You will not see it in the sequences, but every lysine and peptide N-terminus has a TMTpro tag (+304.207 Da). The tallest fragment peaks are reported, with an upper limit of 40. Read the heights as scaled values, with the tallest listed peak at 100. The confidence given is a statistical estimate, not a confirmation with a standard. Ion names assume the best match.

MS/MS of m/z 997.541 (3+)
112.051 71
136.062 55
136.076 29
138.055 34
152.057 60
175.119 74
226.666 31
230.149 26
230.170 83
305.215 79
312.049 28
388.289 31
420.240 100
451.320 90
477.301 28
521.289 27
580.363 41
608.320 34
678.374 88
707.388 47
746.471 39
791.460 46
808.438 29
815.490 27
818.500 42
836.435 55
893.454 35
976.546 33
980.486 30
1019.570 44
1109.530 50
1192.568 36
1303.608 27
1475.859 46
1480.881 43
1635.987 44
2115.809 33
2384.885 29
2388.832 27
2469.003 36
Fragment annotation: 451.320 [y1]; 580.363 [y2]; 1635.987 [y9]; 818.500 [y9++]; 420.240 [b1]; 521.289 [b2]; 608.320 [b3]; 707.388 [b4]; 836.435 [b5]; 893.454 [b6]; 980.486 [b7]; 1109.530 [b8]; 1192.568 [b9-CH4SO]; 808.438 [a5]; 815.490 [int. PGKVE]; 305.215 [cleaved tag]
Peptide: DTSVEGSEM[Oxidation]VPGKVELQEK
Confidence: 99%
Not ruled out: none
Modifications: oxidation on M9
Molecular formula: C110[13C]21H219N25[15N]6O44S
Share of listed intensity explained: 42%
Bond coverage: 11 of 18
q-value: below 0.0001
Taxon: Homo sapiens
Observed mass: 2989.601 Da
Stretches of unproven order: M9-V10, P11-Q17

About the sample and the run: The sample was obtained from Homo sapiens. Sample conditions: strain: LNCaP; material: nuclear lysate. Peptides were produced with trypsin as the protease. Acquired on Orbitrap Exploris 480 with HCD.